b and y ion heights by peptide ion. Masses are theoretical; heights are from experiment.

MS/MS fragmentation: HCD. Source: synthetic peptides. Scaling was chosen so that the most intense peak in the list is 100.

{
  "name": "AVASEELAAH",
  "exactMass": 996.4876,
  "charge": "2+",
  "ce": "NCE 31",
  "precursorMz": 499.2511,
  "peakList": [[156.077, 94, "y(1)"], [171.113, 97, "b(2)"], [227.114, 27, "y(2)"], [242.150, 17, "b(3)"], [298.151, 26, "y(3)"], [329.182, 4, "b(4)"], [378.680, 4, "y(7)²⁺"], [411.235, 15, "y(4)"], [414.198, 8, "y(8)²⁺"], [463.733, 2, "y(9)²⁺"], [540.278, 23, "y(5)"], [669.320, 18, "y(6)"], [756.352, 49, "y(7)"], [827.389, 100, "y(8)"]]
}

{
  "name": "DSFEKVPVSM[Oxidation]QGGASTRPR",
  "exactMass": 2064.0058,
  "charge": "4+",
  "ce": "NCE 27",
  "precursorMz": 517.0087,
  "peakList": [[175.119, 4, "y(1)"], [203.066, 16, "b(2)"], [272.172, 3, "y(2)"], [359.514, 10, "y(10)³⁺"], [372.709, 5, "y(7)²⁺"], [388.524, 15, "y(11)³⁺"], [401.220, 51, "y(8)²⁺"], [402.200, 14, "b(7)²⁺"], [453.898, 40, "y(13)³⁺"], [465.249, 70, "y(9)²⁺"], [479.177, 7, "b(4)"], [486.921, 8, "y(14)³⁺"], [495.251, 7, "b(9)²⁺"], [529.619, 11, "y(15)³⁺"], [538.767, 32, "y(10)²⁺"], [568.768, 2, "b(10)²⁺"], [572.633, 9, "y(16)³⁺"], [582.283, 100, "y(11)²⁺"], [607.272, 7, "b(5)"], [621.656, 44, "y(17)³⁺"], [631.817, 13, "y(12)²⁺"], [680.344, 86, "y(13)²⁺"], [706.341, 42, "b(6)"], [729.878, 19, "y(14)²⁺"], [793.925, 8, "y(15)²⁺"], [803.393, 7, "b(7)"], [902.462, 11, "b(8)"]]
}

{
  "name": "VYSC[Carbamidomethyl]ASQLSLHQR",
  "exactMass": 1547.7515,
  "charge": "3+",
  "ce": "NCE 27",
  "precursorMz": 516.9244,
  "peakList": [[175.119, 3, "y(1)"], [263.139, 16, "b(2)"], [303.178, 6, "y(2)"], [350.171, 2, "b(3)"], [440.236, 9, "y(3)"], [441.251, 3, "y(7)²⁺"], [484.767, 7, "y(8)²⁺"], [520.286, 13, "y(9)²⁺"], [553.320, 6, "y(4)"], [600.301, 17, "y(10)²⁺"], [640.353, 18, "y(5)"], [643.817, 100, "y(11)²⁺"], [725.349, 25, "y(12)²⁺"], [753.437, 10, "y(6)"], [881.495, 4, "y(7)"], [968.527, 9, "y(8)"], [1039.564, 7, "y(9)"]]
}

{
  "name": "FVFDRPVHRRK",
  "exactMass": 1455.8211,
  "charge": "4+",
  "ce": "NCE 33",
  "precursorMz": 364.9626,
  "peakList": [[147.113, 31, "y(1)"], [247.144, 7, "b(2)"], [298.691, 2, "y(4)²⁺"], [303.214, 6, "y(2)"], [316.870, 41, "y(7)³⁺"], [355.213, 7, "y(8)³⁺"], [396.751, 24, "y(6)²⁺"], [404.235, 100, "y(9)³⁺"], [437.258, 86, "y(10)³⁺"], [474.802, 7, "y(7)²⁺"], [532.315, 3, "y(8)²⁺"], [605.849, 9, "y(9)²⁺"]]
}

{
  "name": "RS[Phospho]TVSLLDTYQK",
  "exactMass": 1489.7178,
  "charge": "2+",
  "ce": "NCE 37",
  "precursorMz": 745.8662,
  "peakList": [[147.113, 100, "y(1)"], [275.171, 63, "y(2)"], [324.107, 29, "b(2)"], [419.215, 7, "b(7)²⁺"], [438.235, 43, "y(3)"], [524.223, 18, "b(4)"], [539.282, 55, "y(4)"], [611.255, 16, "b(5)"], [654.309, 32, "y(5)"], [724.339, 46, "b(6)"], [767.393, 10, "y(6)"], [837.423, 53, "b(7)"], [880.477, 8, "y(7)"], [952.450, 68, "b(8)"], [1053.498, 17, "b(9)"], [1216.561, 8, "b(10)"]]
}

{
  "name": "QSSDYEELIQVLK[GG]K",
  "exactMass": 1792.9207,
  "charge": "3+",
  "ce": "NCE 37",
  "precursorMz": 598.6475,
  "peakList": [[147.113, 28, "y(1)"], [216.098, 7, "b(2)"], [389.251, 100, "y(2)"], [418.157, 8, "b(4)"], [502.335, 87, "y(3)"], [581.220, 12, "b(5)"], [601.403, 59, "y(4)"], [710.263, 22, "b(6)"], [729.462, 44, "y(5)"], [839.305, 41, "b(7)"], [842.546, 21, "y(6)"], [952.389, 16, "b(8)"], [1084.672, 7, "y(8)"]]
}

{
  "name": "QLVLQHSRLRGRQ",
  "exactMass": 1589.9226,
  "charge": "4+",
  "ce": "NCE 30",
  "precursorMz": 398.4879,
  "peakList": [[147.076, 4, "y(1)"], [242.150, 3, "b(2)"], [291.511, 2, "y(7)³⁺"], [315.196, 1, "y(5)²⁺"], [337.197, 12, "y(8)³⁺"], [360.199, 3, "y(3)"], [379.883, 28, "y(9)³⁺"], [411.251, 2, "b(10)³⁺"], [417.578, 93, "y(10)³⁺"], [430.258, 2, "b(11)³⁺"], [436.762, 4, "y(7)²⁺"], [450.601, 100, "y(11)³⁺"], [482.292, 8, "b(12)³⁺"], [488.295, 14, "y(12)³⁺"], [505.292, 10, "y(8)²⁺"], [569.321, 5, "y(9)²⁺"], [625.863, 4, "y(10)²⁺"]]
}